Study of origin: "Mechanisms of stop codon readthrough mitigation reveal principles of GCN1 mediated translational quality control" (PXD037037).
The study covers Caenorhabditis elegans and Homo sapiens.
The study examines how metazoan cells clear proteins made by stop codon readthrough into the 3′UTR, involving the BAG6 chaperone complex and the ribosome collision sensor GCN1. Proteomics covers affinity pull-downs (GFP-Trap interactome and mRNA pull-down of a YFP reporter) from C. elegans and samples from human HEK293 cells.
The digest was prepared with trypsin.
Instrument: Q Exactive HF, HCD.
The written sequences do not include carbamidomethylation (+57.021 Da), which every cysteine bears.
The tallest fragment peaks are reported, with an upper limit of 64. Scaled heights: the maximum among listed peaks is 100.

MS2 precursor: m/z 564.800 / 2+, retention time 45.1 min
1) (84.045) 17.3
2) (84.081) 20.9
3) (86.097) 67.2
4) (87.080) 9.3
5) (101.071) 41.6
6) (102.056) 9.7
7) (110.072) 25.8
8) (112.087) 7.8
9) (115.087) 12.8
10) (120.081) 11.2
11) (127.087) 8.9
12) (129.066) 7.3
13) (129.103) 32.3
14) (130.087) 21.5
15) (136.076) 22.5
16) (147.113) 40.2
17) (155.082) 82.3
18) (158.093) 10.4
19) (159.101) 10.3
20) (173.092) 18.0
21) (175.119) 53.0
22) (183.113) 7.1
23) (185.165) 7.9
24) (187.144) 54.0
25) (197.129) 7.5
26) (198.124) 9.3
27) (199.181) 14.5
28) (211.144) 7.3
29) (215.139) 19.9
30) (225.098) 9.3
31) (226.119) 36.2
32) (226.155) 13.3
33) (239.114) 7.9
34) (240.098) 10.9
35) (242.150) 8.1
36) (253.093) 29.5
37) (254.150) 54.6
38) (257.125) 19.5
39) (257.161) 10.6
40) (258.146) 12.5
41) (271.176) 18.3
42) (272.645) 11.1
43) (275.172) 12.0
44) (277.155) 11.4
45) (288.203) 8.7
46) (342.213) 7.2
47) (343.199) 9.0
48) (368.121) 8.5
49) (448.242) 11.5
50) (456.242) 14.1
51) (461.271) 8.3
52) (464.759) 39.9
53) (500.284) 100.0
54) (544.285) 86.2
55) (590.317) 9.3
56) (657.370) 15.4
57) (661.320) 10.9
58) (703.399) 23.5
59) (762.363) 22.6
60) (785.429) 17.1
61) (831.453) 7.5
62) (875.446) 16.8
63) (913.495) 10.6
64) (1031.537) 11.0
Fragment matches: 84.045: immonium E-H2O | 84.081: immonium K-NH3 | 86.097: immonium L/I | 101.071: immonium Q | 102.056: a1+ | 129.103: y1-H2O+ | 130.087: y1-NH3+ | 147.113: y1+ | 173.092: a2+ | 343.199: y6-H2O++ | 456.242: y8-NH3++ | 461.271: y4+ | 464.759: y8++ | 500.284: y9++ | 590.317: y5+ | 703.399: y6+ | 831.453: y7+
Candidate: EAPQLESQVK
Probability: 70%
Could also be: EAPQLESVQK (30%)
Two adjacent residues could be the other way round.
Precursor neutral mass: 1127.585 Da